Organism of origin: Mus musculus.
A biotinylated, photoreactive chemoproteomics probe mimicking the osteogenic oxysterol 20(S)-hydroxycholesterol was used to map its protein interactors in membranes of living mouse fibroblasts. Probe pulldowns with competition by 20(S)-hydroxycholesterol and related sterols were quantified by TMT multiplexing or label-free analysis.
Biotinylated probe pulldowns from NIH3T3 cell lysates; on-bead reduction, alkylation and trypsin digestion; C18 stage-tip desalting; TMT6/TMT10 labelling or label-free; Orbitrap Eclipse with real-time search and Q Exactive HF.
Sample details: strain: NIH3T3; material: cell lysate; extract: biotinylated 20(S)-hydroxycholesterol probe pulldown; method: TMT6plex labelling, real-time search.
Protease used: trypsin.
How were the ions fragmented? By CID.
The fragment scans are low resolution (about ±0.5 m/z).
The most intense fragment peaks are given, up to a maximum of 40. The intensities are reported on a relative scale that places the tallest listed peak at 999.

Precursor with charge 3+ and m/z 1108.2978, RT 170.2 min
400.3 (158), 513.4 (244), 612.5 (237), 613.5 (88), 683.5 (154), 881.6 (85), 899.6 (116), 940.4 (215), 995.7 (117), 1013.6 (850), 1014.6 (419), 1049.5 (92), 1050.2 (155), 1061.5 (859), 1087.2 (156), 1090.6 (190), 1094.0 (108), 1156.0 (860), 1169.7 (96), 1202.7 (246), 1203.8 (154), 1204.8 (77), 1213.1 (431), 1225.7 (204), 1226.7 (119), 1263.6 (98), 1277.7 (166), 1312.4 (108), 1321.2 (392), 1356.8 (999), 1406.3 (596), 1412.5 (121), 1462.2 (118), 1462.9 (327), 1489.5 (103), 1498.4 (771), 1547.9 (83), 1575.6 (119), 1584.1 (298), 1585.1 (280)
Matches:
* [+229.1629]-VALVASESTDLETVALLRPDGSAVVVVLNR | fairly confident, 90%
Monoisotopic mass: 3321.8711 Da; Mass error: +0.2 ppm; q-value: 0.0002; Organism: Mus musculus; Neutral mass: 3321.872 Da; Residues the ladder does not order: V1-A2, S6-E7, S8-D10, L11-E12, T13-R18, P19-D20, G21-A23, V24-R30
Annotated peaks: 400.3 = b2, 513.4 = b3, 612.5 = b4, 613.5 = b4 isotope, 683.5 = b5, 881.6 = b7-H2O, 899.6 = b7, 940.4 = y18 2+, 995.7 = y10-H2O or y19-H2O 2+, 1013.6 = y10, 1014.6 = y10 isotope, 1049.5 = b18 2+, 1061.5 = y20 2+, 1156.0 = b20 2+, 1202.7 = b10, 1203.8 = b10 isotope, 1213.1 = y23 2+, 1225.7 = y12, 1226.7 = y12 isotope, 1263.6 = b23 2+, 1406.3 = y27 2+